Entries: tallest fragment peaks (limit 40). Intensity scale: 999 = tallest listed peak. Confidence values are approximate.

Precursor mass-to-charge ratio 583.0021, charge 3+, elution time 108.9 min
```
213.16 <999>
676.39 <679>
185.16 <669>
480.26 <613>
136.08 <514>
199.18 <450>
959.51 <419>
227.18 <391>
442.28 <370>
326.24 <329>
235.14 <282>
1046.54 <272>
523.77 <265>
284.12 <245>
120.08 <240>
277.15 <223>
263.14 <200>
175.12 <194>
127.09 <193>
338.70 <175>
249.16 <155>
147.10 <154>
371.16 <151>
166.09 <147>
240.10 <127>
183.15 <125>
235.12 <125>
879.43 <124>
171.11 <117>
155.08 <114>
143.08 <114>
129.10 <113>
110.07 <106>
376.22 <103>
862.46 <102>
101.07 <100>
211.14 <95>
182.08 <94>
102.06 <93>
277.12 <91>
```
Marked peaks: y1 +R at 175.12, y4 +PAV at 442.28, y6 +PH at 676.39, y6^2+ at 338.70, y8 +GE at 862.46, y9 +P at 959.51, y9^2+ at 480.26, y10 +S at 1046.54, y10^2+ at 523.77, b2 +VL at 213.16, b3 +L at 326.24, a2 at 185.16, internal PG-CO at 127.09, internal PG at 155.08, internal AV at 171.11, internal LL-CO at 199.18, internal LL at 227.18, internal PH at 235.12, internal YV-CO at 235.14, internal LY-CO at 249.16, internal YV at 263.14, internal LY at 277.15, internal PGE at 284.12, internal SPGE at 371.16, internal LYV at 376.22, Imm-E at 102.06, Imm-H at 110.07, Imm-Y at 136.08
Likeliest peptide: VLLLYVSPGEPHPAVR (confidence 0.99)
Chemical formula: C82H131N21O21; Calculated monoisotopic mass: 1745.9828 Da; Mass error: +0.9 ppm; Neutral mass: 1745.984 Da; Order not fixed by the main ion series: V1-L2, L4-V6, G9-E10, P11-H12, P13-V15

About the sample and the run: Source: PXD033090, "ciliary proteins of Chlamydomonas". The specimen is from Chlamydomonas reinhardtii. The peptides come from proteins digested with trypsin. The instrument was Q Exactive HF, and the fragmentation method was HCD.